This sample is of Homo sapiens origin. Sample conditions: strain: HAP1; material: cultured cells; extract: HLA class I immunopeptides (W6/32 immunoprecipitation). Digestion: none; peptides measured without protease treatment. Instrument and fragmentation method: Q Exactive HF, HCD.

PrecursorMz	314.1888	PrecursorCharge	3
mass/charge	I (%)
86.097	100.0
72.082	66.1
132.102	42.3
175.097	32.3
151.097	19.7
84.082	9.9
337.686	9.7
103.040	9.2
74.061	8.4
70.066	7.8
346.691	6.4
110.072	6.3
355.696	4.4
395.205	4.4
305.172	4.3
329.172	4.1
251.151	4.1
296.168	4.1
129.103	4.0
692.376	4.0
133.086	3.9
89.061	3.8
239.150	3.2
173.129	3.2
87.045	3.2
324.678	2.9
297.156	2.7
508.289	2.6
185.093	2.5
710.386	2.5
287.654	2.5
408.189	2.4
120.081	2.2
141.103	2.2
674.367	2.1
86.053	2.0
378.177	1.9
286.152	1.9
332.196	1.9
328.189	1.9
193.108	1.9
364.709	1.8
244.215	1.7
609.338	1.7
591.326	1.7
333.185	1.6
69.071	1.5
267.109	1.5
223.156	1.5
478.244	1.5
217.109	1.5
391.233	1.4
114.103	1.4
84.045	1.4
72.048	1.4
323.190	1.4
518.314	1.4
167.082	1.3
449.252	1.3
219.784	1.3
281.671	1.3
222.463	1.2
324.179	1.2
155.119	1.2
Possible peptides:
- KEHLTTVL 0.99
PTMs: none
Formula: C42H73N11O13
Calculated mass: 939.5389 Da
Mass error: +6.0 ppm
Matched intensity: 64%
Bond coverage: 5 of 7
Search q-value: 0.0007
Protein match: Origin recognition complex subunit 3 (ORC3, Q9UBD5)
Protein's organism: Homo sapiens
Precursor neutral mass: 939.545 Da
Residues the ladder does not order: K1-H3
Explained peaks:
| m/z | ion |
|---|---|
| 72.082 | Imm-V |
| 74.061 | Imm-T |
| 84.045 | Imm-E-H2O |
| 84.082 | Imm-K-NH3 |
| 86.097 | Imm-L/I |
| 110.072 | Imm-H |
| 132.102 | y1 |
| 223.156 | int HL-CO |
| 251.151 | int HL |
| 267.109 | int EH |
| 296.168 | b5-H2O^2+ |
| 305.172 | b5^2+ |
| 346.691 | b6-H2O^2+ |
| 355.696 | b6^2+ |
| 378.177 | b3-NH3 |
| 395.205 | b3 |
| 508.289 | b4 |
| 591.326 | b5-H2O |
| 609.338 | b5 |
| 692.376 | b6-H2O |
| 710.386 | b6 |